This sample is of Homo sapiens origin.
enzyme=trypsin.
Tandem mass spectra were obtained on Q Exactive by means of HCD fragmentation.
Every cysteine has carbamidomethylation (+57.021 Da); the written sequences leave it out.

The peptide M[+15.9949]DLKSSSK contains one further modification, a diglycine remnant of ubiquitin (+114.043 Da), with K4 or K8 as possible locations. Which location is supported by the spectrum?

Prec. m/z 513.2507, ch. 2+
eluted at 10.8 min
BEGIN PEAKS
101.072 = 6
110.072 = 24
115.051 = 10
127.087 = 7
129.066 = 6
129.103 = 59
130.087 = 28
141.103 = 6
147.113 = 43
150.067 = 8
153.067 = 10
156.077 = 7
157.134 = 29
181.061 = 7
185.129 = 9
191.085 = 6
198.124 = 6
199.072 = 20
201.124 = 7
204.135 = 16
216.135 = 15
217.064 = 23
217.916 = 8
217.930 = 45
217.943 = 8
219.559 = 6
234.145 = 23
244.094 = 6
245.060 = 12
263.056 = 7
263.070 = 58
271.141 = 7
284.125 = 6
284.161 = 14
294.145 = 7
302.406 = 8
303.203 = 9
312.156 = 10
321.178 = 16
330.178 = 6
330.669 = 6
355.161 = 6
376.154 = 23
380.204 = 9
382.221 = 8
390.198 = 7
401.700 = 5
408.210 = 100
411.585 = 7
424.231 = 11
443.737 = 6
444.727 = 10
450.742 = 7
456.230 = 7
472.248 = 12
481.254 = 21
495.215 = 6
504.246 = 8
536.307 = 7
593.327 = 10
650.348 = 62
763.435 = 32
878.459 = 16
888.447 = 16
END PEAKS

Modification site K4, peptide M[+15.9949]DLK[+114.0429]SSSK. ion(s): y1 at 147.113, y2 at 234.145 and y4 at 408.210 | fits: K4 | does not fit: K8.

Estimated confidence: confident, 99%
Peak annotations: {"129.103": "y1-H2O", "130.087": "y1-NH3", "147.113": "y1", "199.072": "b2-CH4SO", "216.135": "y2-H2O", "234.145": "y2", "245.060": "b2-H2O", "263.070": "b2", "312.156": "b3-CH4SO", "321.178": "y3", "330.178": "int K[+114.0429]S", "376.154": "b3", "382.221": "y6^2", "390.198": "y4-H2O", "408.210": "y4", "481.254": "parent-CH4SO^2", "504.246": "parent-H2O^2", "650.348": "y5", "763.435": "y6", "878.459": "y7"}